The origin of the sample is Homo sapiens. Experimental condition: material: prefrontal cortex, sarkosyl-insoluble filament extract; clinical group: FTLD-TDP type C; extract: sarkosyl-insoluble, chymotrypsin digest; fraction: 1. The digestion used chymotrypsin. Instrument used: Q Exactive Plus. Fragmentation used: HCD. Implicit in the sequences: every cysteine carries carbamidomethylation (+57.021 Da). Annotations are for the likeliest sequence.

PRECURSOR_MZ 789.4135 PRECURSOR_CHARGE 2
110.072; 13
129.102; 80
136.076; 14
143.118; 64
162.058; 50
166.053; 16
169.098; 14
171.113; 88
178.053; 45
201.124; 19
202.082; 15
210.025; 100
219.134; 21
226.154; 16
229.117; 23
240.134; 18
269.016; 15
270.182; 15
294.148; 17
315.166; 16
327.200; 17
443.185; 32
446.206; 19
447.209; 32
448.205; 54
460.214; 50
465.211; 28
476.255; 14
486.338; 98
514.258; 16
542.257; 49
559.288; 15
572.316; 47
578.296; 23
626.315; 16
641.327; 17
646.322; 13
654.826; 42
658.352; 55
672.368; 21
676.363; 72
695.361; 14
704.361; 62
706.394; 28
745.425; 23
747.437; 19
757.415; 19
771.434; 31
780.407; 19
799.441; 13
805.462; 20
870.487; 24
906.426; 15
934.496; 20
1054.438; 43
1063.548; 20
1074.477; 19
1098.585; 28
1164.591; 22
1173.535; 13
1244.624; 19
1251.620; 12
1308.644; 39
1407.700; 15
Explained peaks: 166.053 y1, 294.148 y2, 465.211 y4, 578.296 y5, 706.394 y6, 805.462 y7, 934.496 y8, 1063.548 y9, 1164.591 y10, 1251.620 y11, 626.315 y11^2, 1308.644 y12, 654.826 y12^2, 1407.700 y13, 704.361 y13^2, 171.113 b2, 270.182 b3, 327.200 b4, 695.361 y13-H2O^2, 143.118 a2, 757.415 p-CH4SO^2, 780.407 p-H2O^2
First choice: AVVGSTEEVKIGNKM(ox) (high)
Chemical formula: C66H116N18O24S; Theoretical neutral mass: 1576.8131 Da; Precursor mass error: -0.4 ppm; Backbone bonds with an ion: 12 of 14; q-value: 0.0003; From protein: Septin-11 (SEPTIN11, Q9NVA2); Position in protein: 235-249; Taxon: Homo sapiens; Stretches of unproven order: A1-V2, G12-N13